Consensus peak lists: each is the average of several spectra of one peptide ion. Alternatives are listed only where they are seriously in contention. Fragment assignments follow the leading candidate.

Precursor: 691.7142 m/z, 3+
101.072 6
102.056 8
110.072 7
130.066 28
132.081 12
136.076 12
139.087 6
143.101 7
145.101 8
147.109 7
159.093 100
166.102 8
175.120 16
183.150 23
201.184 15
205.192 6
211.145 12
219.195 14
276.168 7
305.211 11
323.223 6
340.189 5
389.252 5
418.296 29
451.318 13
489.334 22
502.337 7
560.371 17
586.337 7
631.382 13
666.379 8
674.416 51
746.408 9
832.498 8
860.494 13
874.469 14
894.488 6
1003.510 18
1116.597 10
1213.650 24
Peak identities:
- 175.120: y1 +R
- 276.168: y2 +T
- 389.252: y3 +L
- 502.337: y4 +L
- 631.382: y5 +E
- 746.408: y6 +D
- 874.469: y7 +Q
- 1003.510: y8 +E
- 1116.597: y9 +L
- 1213.650: y10 +P
- 418.296: b1 +[iTRAQ8plex]-L
- 489.334: b2 +A
- 560.371: b3 +A
- 674.416: b4 +N
- 860.494: b5 +W
- 832.498: a5
- 183.150: int(PL-CO)
- 211.145: int(PL)
- 340.189: int(PLE)
- 101.072: immonium Q
- 102.056: immonium E
- 159.093: immonium W
- 305.211: whole tag
Peptide: [iTRAQ8plex]-LAANWPLEQDELLTR (0.99)
Molecular formula: C86[13C]7H149N24[15N]O28 | Theoretical neutral mass: 2072.1209 Da | Explained intensity: 72% | Species: Escherichia coli | Stretches of unproven order: none

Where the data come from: Source organism: Escherichia coli. The method of fragmentation was HCD.